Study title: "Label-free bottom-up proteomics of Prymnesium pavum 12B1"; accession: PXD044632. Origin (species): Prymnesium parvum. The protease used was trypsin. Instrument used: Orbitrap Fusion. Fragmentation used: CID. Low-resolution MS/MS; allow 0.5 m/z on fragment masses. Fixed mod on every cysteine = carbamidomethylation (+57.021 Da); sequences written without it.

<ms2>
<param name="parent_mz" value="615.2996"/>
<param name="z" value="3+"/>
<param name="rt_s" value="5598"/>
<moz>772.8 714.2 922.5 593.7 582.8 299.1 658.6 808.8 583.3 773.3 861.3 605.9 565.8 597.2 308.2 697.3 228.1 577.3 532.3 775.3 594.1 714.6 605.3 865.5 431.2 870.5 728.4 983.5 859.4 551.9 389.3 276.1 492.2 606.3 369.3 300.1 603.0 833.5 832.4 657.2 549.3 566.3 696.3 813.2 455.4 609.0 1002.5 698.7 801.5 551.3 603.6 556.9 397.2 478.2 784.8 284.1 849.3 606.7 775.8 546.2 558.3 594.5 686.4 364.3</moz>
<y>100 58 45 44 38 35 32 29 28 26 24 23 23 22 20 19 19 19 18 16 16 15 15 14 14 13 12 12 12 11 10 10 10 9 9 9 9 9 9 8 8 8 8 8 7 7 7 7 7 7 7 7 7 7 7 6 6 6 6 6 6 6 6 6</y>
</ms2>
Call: FKLPTAPDLFGSM[+15.9949]EM[+15.9949]K, 99%
Mods: oxidation on M13 and oxidation on M15; Formula: C83H130N18O25S2; Theoretical neutral mass: 1842.8896 Da; Precursor mass error: -6.8 ppm; Matched intensity: 30%; Residues the ladder does not order: F1-K2, P4-A6, P7-D8, S12-K16
Peak assignments: b2+ 276.1, b3+ 389.3, y7++ 431.2, b9++ 492.2, b10-H2O++ 556.9, b10++ 565.8, y10++ 593.7, y5+ 657.2, b6+ 658.6, y6-H2O+ 696.3, y6-NH3+ 697.3, y6+ 714.2, y13++ 728.4, y14++ 784.8, y7+ 861.3, b8+ 870.5, b9+ 983.5